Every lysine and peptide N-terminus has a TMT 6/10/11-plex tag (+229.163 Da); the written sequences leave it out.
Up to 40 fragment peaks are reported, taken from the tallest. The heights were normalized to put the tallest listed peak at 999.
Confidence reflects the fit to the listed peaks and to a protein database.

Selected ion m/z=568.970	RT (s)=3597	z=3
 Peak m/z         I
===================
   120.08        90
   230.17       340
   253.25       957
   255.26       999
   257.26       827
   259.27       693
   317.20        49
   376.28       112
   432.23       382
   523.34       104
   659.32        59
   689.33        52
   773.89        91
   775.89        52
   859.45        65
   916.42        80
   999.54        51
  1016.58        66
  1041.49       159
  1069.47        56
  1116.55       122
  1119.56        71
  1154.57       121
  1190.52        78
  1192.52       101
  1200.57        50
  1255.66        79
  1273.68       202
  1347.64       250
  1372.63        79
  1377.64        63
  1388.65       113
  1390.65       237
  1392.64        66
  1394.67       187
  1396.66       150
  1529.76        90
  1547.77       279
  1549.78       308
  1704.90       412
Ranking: not identified
Precursor neutral mass: 1703.888 Da

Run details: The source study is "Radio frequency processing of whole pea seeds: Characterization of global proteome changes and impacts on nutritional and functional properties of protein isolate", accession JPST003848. Derived from Lathyrus oleraceus subsp. oleraceus. Protein digestion was performed with trypsin. The data come from Q Exactive.